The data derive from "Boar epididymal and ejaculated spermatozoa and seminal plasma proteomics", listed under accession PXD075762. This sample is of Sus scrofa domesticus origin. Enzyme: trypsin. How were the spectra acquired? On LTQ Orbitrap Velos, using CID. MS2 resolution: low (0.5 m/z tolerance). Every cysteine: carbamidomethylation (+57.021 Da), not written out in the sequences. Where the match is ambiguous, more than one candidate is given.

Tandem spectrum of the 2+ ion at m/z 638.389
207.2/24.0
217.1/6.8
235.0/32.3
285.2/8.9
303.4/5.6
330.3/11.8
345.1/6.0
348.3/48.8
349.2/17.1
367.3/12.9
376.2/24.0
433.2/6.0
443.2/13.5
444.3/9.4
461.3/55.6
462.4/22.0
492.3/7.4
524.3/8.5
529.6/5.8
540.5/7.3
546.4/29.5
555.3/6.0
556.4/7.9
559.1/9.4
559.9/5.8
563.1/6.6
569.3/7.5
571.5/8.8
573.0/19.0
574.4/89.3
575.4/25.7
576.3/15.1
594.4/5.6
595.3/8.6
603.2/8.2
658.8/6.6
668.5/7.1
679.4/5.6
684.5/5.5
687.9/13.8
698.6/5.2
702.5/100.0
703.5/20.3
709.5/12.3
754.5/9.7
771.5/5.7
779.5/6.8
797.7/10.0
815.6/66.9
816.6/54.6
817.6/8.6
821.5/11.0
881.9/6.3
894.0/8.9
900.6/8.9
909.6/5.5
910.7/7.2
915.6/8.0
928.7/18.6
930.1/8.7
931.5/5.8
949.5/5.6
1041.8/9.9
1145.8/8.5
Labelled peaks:
y_5 574.4
y_7 815.6
y_8 928.7
b_3 348.3
b_6 702.5
y_5-H2O 556.4
y_8-H2O 910.7
b_3-H2O 330.3
b_4-H2O 443.2
b_6-H2O 684.5
b_9-NH3 1041.8
a_4 433.2
y_4 or b_4 461.3
y_5 13C 575.4
b_6 13C 703.5
Suggested sequence: EFALKIIDKAK 0.99
Modifications: none | Formula: C60H102N14O16 | Calculated mass: 1274.7598 Da | Explained intensity: 47% | Bonds covered: 3 of 10 | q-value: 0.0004 | Residues whose order the peaks leave open: E1-A3, K5-I6, I7-K11